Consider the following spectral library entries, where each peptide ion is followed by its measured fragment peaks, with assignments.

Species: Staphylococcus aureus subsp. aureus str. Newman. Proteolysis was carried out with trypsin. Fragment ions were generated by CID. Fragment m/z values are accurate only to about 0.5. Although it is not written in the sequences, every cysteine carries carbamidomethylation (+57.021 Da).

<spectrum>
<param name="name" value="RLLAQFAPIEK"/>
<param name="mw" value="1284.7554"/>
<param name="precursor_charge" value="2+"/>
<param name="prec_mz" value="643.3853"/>
<peak_list>
  <p mass="211.24" intensity="33"/>
  <p mass="240.14" intensity="50"/>
  <p mass="258.19" intensity="106" label="y(2)-H2O"/>
  <p mass="276.20" intensity="93" label="y(2)"/>
  <p mass="340.24" intensity="102"/>
  <p mass="387.07" intensity="27"/>
  <p mass="400.69" intensity="50"/>
  <p mass="449.37" intensity="104" label="b(8)++"/>
  <p mass="454.32" intensity="43" label="b(4)"/>
  <p mass="468.29" intensity="41" label="y(4)-H2O"/>
  <p mass="486.31" intensity="420" label="y(4)"/>
  <p mass="487.27" intensity="78" label="y(4) isotope"/>
  <p mass="515.29" intensity="31"/>
  <p mass="527.92" intensity="36"/>
  <p mass="535.93" intensity="34"/>
  <p mass="537.08" intensity="40"/>
  <p mass="555.51" intensity="28"/>
  <p mass="557.39" intensity="69" label="y(5)"/>
  <p mass="558.43" intensity="33" label="y(5) isotope"/>
  <p mass="570.21" intensity="24"/>
  <p mass="582.51" intensity="122" label="b(5)"/>
  <p mass="583.47" intensity="41" label="b(5) isotope"/>
  <p mass="585.41" intensity="28"/>
  <p mass="586.55" intensity="31"/>
  <p mass="598.64" intensity="33"/>
  <p mass="599.48" intensity="27"/>
  <p mass="602.17" intensity="26"/>
  <p mass="607.37" intensity="56"/>
  <p mass="608.27" intensity="243"/>
  <p mass="612.82" intensity="32"/>
  <p mass="613.98" intensity="38"/>
  <p mass="616.76" intensity="60"/>
  <p mass="620.03" intensity="27"/>
  <p mass="621.78" intensity="35"/>
  <p mass="625.34" intensity="127"/>
  <p mass="626.39" intensity="42"/>
  <p mass="627.70" intensity="34"/>
  <p mass="634.06" intensity="182"/>
  <p mass="635.07" intensity="238"/>
  <p mass="701.47" intensity="44" label="a(6)"/>
  <p mass="704.49" intensity="86" label="y(6)"/>
  <p mass="729.56" intensity="170" label="b(6)"/>
  <p mass="730.57" intensity="47" label="b(6) isotope"/>
  <p mass="748.20" intensity="30"/>
  <p mass="758.51" intensity="32"/>
  <p mass="771.89" intensity="30"/>
  <p mass="772.65" intensity="145"/>
  <p mass="773.64" intensity="52"/>
  <p mass="777.52" intensity="82"/>
  <p mass="783.56" intensity="46" label="b(7)-NH3"/>
  <p mass="800.53" intensity="999" label="b(7)"/>
  <p mass="801.52" intensity="308" label="b(7) isotope"/>
  <p mass="820.64" intensity="55"/>
  <p mass="897.54" intensity="26" label="b(8)"/>
  <p mass="929.53" intensity="59"/>
  <p mass="982.73" intensity="93" label="a(9)"/>
  <p mass="983.72" intensity="60"/>
  <p mass="1010.71" intensity="381" label="b(9)"/>
  <p mass="1011.68" intensity="139" label="b(9) isotope"/>
  <p mass="1073.62" intensity="40"/>
  <p mass="1130.96" intensity="27"/>
  <p mass="1139.73" intensity="365" label="b(10)"/>
  <p mass="1140.78" intensity="181" label="b(10) isotope"/>
  <p mass="1157.78" intensity="29"/>
</peak_list>
</spectrum>
Reliability: very strong

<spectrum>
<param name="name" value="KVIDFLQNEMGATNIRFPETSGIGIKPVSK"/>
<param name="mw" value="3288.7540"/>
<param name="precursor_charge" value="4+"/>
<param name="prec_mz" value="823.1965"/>
<peak_list>
  <p mass="430.36" intensity="154" label="y(4)"/>
  <p mass="456.24" intensity="113" label="b(4)"/>
  <p mass="544.17" intensity="92" label="y(11)++ or b(9)++"/>
  <p mass="603.46" intensity="74" label="b(5)"/>
  <p mass="643.47" intensity="82"/>
  <p mass="691.80" intensity="114" label="y(20)+++"/>
  <p mass="710.50" intensity="94" label="y(7)-H2O"/>
  <p mass="716.42" intensity="119" label="b(6)"/>
  <p mass="728.55" intensity="507" label="y(7)"/>
  <p mass="729.58" intensity="217" label="y(7) isotope"/>
  <p mass="730.69" intensity="74"/>
  <p mass="735.21" intensity="182"/>
  <p mass="778.54" intensity="120"/>
  <p mass="790.69" intensity="73"/>
  <p mass="791.54" intensity="75"/>
  <p mass="805.58" intensity="110"/>
  <p mass="808.31" intensity="95"/>
  <p mass="809.18" intensity="73"/>
  <p mass="810.33" intensity="135"/>
  <p mass="811.79" intensity="102"/>
  <p mass="841.65" intensity="80" label="y(8)"/>
  <p mass="844.54" intensity="132" label="b(7)"/>
  <p mass="853.20" intensity="166"/>
  <p mass="858.97" intensity="174" label="y(24)+++"/>
  <p mass="865.33" intensity="80" label="y(16)++"/>
  <p mass="896.95" intensity="254"/>
  <p mass="899.72" intensity="77"/>
  <p mass="916.36" intensity="80" label="b(16)++"/>
  <p mass="922.33" intensity="210" label="y(17)++"/>
  <p mass="945.65" intensity="371" label="y(26)+++"/>
  <p mass="946.30" intensity="180"/>
  <p mass="958.44" intensity="86" label="b(8)"/>
  <p mass="963.97" intensity="99"/>
  <p mass="972.88" intensity="355" label="y(18)++"/>
  <p mass="973.72" intensity="89"/>
  <p mass="984.12" intensity="284" label="y(27)+++"/>
  <p mass="985.48" intensity="113" label="y(10)"/>
  <p mass="989.72" intensity="130" label="b(17)++"/>
  <p mass="1008.30" intensity="205" label="y(19)++"/>
  <p mass="1016.17" intensity="113"/>
  <p mass="1021.70" intensity="363" label="y(28)+++"/>
  <p mass="1022.48" intensity="109"/>
  <p mass="1027.86" intensity="128"/>
  <p mass="1036.86" intensity="999" label="y(20)++"/>
  <p mass="1037.60" intensity="289"/>
  <p mass="1054.81" intensity="238" label="y(29)+++"/>
  <p mass="1055.42" intensity="116"/>
  <p mass="1087.69" intensity="189" label="b(9)"/>
  <p mass="1093.89" intensity="143"/>
  <p mass="1102.39" intensity="660" label="y(21)++"/>
  <p mass="1103.24" intensity="367"/>
  <p mass="1145.07" intensity="77"/>
  <p mass="1153.08" intensity="99" label="b(20)++"/>
  <p mass="1166.96" intensity="143" label="y(22)++"/>
  <p mass="1215.42" intensity="84"/>
  <p mass="1216.57" intensity="188"/>
  <p mass="1217.23" intensity="85"/>
  <p mass="1218.29" intensity="118"/>
  <p mass="1224.02" intensity="196" label="y(23)++"/>
  <p mass="1225.05" intensity="234" label="b(22)++"/>
  <p mass="1225.91" intensity="447"/>
  <p mass="1282.06" intensity="123" label="b(23)++"/>
  <p mass="1310.41" intensity="115" label="b(24)++"/>
  <p mass="1367.44" intensity="151"/>
</peak_list>
</spectrum>
Reliability: very strong

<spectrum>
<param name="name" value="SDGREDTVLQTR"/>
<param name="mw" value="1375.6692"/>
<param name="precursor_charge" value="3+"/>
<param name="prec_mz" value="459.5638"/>
<peak_list>
  <p mass="259.18" intensity="100"/>
  <p mass="261.03" intensity="67"/>
  <p mass="307.11" intensity="111"/>
  <p mass="332.22" intensity="70"/>
  <p mass="360.15" intensity="302"/>
  <p mass="365.11" intensity="144"/>
  <p mass="371.19" intensity="86"/>
  <p mass="372.07" intensity="77"/>
  <p mass="373.87" intensity="117"/>
  <p mass="379.59" intensity="207"/>
  <p mass="380.31" intensity="256"/>
  <p mass="385.23" intensity="169"/>
  <p mass="388.81" intensity="999"/>
  <p mass="393.45" intensity="73"/>
  <p mass="394.20" intensity="362"/>
  <p mass="402.81" intensity="433"/>
  <p mass="404.23" intensity="275" label="y(3)"/>
  <p mass="405.46" intensity="74"/>
  <p mass="407.61" intensity="106"/>
  <p mass="408.40" intensity="74"/>
  <p mass="416.57" intensity="248"/>
  <p mass="421.66" intensity="215"/>
  <p mass="424.07" intensity="69"/>
  <p mass="427.65" intensity="83"/>
  <p mass="430.57" intensity="241"/>
  <p mass="431.29" intensity="128"/>
  <p mass="436.92" intensity="144"/>
  <p mass="438.05" intensity="114"/>
  <p mass="439.11" intensity="66"/>
  <p mass="441.39" intensity="272"/>
  <p mass="442.27" intensity="226"/>
  <p mass="443.31" intensity="100"/>
  <p mass="444.38" intensity="308"/>
  <p mass="448.00" intensity="708"/>
  <p mass="448.79" intensity="116"/>
  <p mass="450.57" intensity="628"/>
  <p mass="451.20" intensity="164"/>
  <p mass="453.60" intensity="268"/>
  <p mass="473.33" intensity="229"/>
  <p mass="478.40" intensity="97"/>
  <p mass="479.25" intensity="235"/>
  <p mass="487.14" intensity="149"/>
  <p mass="517.31" intensity="432" label="y(4)"/>
  <p mass="518.42" intensity="95" label="y(4) isotope"/>
  <p mass="524.25" intensity="159"/>
  <p mass="557.49" intensity="69"/>
  <p mass="559.78" intensity="165" label="y(9)++"/>
  <p mass="574.35" intensity="682"/>
  <p mass="575.35" intensity="142"/>
  <p mass="587.74" intensity="110"/>
  <p mass="588.55" intensity="93"/>
  <p mass="592.44" intensity="291"/>
  <p mass="602.68" intensity="91"/>
  <p mass="612.01" intensity="79"/>
  <p mass="616.68" intensity="234" label="y(5)"/>
  <p mass="617.30" intensity="157"/>
  <p mass="621.12" intensity="140"/>
  <p mass="625.74" intensity="104"/>
  <p mass="650.44" intensity="177"/>
  <p mass="704.43" intensity="123"/>
  <p mass="705.45" intensity="104"/>
  <p mass="761.41" intensity="67" label="b(7)"/>
  <p mass="787.54" intensity="77"/>
  <p mass="860.45" intensity="69" label="b(8)"/>
</peak_list>
</spectrum>
Reliability: strong

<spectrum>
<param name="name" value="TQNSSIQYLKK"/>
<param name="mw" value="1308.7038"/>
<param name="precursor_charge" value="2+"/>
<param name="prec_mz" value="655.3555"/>
<peak_list>
  <p mass="230.16" intensity="156" label="b(2)"/>
  <p mass="245.22" intensity="47"/>
  <p mass="275.18" intensity="103" label="y(2)"/>
  <p mass="310.20" intensity="124"/>
  <p mass="328.17" intensity="112"/>
  <p mass="344.04" intensity="51"/>
  <p mass="346.23" intensity="121"/>
  <p mass="388.34" intensity="65" label="y(3)"/>
  <p mass="411.23" intensity="332"/>
  <p mass="463.24" intensity="59"/>
  <p mass="481.35" intensity="62"/>
  <p mass="491.20" intensity="106"/>
  <p mass="506.10" intensity="71"/>
  <p mass="509.02" intensity="53"/>
  <p mass="524.46" intensity="66"/>
  <p mass="526.11" intensity="116"/>
  <p mass="533.44" intensity="48" label="y(4)-H2O"/>
  <p mass="540.79" intensity="168" label="y(9)++"/>
  <p mass="541.48" intensity="78"/>
  <p mass="551.37" intensity="196" label="y(4)"/>
  <p mass="573.73" intensity="50"/>
  <p mass="582.33" intensity="55"/>
  <p mass="596.32" intensity="156"/>
  <p mass="598.45" intensity="70"/>
  <p mass="602.44" intensity="62"/>
  <p mass="604.75" intensity="44"/>
  <p mass="605.44" intensity="49"/>
  <p mass="609.34" intensity="52"/>
  <p mass="610.53" intensity="111"/>
  <p mass="611.48" intensity="63"/>
  <p mass="613.26" intensity="72" label="b(6)-H2O"/>
  <p mass="615.74" intensity="101"/>
  <p mass="616.50" intensity="58"/>
  <p mass="620.20" intensity="113"/>
  <p mass="629.04" intensity="535"/>
  <p mass="631.06" intensity="126"/>
  <p mass="632.78" intensity="105"/>
  <p mass="633.60" intensity="111"/>
  <p mass="637.64" intensity="342"/>
  <p mass="646.63" intensity="999" label="parent-H2O++"/>
  <p mass="647.49" intensity="69"/>
  <p mass="679.49" intensity="111" label="y(5)"/>
  <p mass="701.57" intensity="49"/>
  <p mass="792.55" intensity="139" label="y(6)"/>
  <p mass="861.51" intensity="45" label="y(7)-H2O"/>
  <p mass="879.63" intensity="265" label="y(7)"/>
  <p mass="880.67" intensity="71" label="y(7) isotope"/>
  <p mass="895.67" intensity="89"/>
  <p mass="922.49" intensity="45" label="b(8)"/>
  <p mass="966.67" intensity="303" label="y(8)"/>
  <p mass="967.64" intensity="92" label="y(8) isotope"/>
  <p mass="980.41" intensity="80"/>
  <p mass="1017.79" intensity="48"/>
  <p mass="1018.67" intensity="71" label="b(9)-NH3"/>
  <p mass="1035.59" intensity="99" label="b(9)"/>
  <p mass="1062.54" intensity="50"/>
  <p mass="1063.60" intensity="90" label="y(9)-NH3"/>
  <p mass="1064.65" intensity="50" label="y(9)-NH3 isotope"/>
  <p mass="1080.65" intensity="807" label="y(9)"/>
  <p mass="1081.67" intensity="378" label="y(9) isotope"/>
  <p mass="1124.70" intensity="112"/>
  <p mass="1163.73" intensity="105" label="b(10)"/>
  <p mass="1164.78" intensity="58" label="b(10) isotope"/>
  <p mass="1181.60" intensity="71"/>
</peak_list>
</spectrum>
Reliability: strong

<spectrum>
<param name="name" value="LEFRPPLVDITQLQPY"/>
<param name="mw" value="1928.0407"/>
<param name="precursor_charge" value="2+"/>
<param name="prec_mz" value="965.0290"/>
<peak_list>
  <p mass="279.13" intensity="93" label="y(2)"/>
  <p mass="546.39" intensity="78" label="b(4)"/>
  <p mass="696.38" intensity="96"/>
  <p mass="705.53" intensity="184" label="b(12)++"/>
  <p mass="752.83" intensity="53"/>
  <p mass="762.09" intensity="287"/>
  <p mass="769.73" intensity="51"/>
  <p mass="770.54" intensity="51" label="y(13)++"/>
  <p mass="812.10" intensity="49"/>
  <p mass="816.92" intensity="75"/>
  <p mass="826.06" intensity="896" label="b(14)++"/>
  <p mass="852.52" intensity="53"/>
  <p mass="853.67" intensity="57" label="b(7)"/>
  <p mass="874.63" intensity="54"/>
  <p mass="882.59" intensity="66"/>
  <p mass="888.60" intensity="55"/>
  <p mass="896.88" intensity="60"/>
  <p mass="908.07" intensity="76"/>
  <p mass="912.82" intensity="46"/>
  <p mass="922.63" intensity="55"/>
  <p mass="929.96" intensity="100"/>
  <p mass="936.75" intensity="54"/>
  <p mass="938.26" intensity="74"/>
  <p mass="939.01" intensity="55"/>
  <p mass="942.76" intensity="77"/>
  <p mass="946.67" intensity="195"/>
  <p mass="947.62" intensity="147"/>
  <p mass="948.95" intensity="43"/>
  <p mass="950.29" intensity="116"/>
  <p mass="952.87" intensity="181" label="b(8)"/>
  <p mass="953.96" intensity="73" label="b(8) isotope"/>
  <p mass="954.95" intensity="47"/>
  <p mass="1004.55" intensity="92"/>
  <p mass="1031.77" intensity="43"/>
  <p mass="1062.94" intensity="47"/>
  <p mass="1067.65" intensity="101" label="b(9)"/>
  <p mass="1088.65" intensity="47"/>
  <p mass="1095.14" intensity="62"/>
  <p mass="1105.94" intensity="59"/>
  <p mass="1111.76" intensity="56"/>
  <p mass="1117.97" intensity="102"/>
  <p mass="1122.44" intensity="60"/>
  <p mass="1127.54" intensity="49"/>
  <p mass="1159.63" intensity="46"/>
  <p mass="1173.92" intensity="60"/>
  <p mass="1177.07" intensity="46"/>
  <p mass="1180.65" intensity="208" label="b(10)"/>
  <p mass="1182.58" intensity="77"/>
  <p mass="1183.49" intensity="93"/>
  <p mass="1239.16" intensity="86"/>
  <p mass="1267.70" intensity="57"/>
  <p mass="1268.44" intensity="100"/>
  <p mass="1281.80" intensity="116" label="b(11)"/>
  <p mass="1292.13" intensity="50"/>
  <p mass="1310.84" intensity="89"/>
  <p mass="1316.93" intensity="43"/>
  <p mass="1323.10" intensity="45"/>
  <p mass="1325.14" intensity="47"/>
  <p mass="1331.58" intensity="44"/>
  <p mass="1332.34" intensity="55"/>
  <p mass="1383.84" intensity="119" label="y(12)"/>
  <p mass="1409.92" intensity="188" label="b(12)"/>
  <p mass="1523.09" intensity="363" label="b(13)"/>
  <p mass="1651.07" intensity="999" label="b(14)"/>
</peak_list>
</spectrum>
Reliability: very strong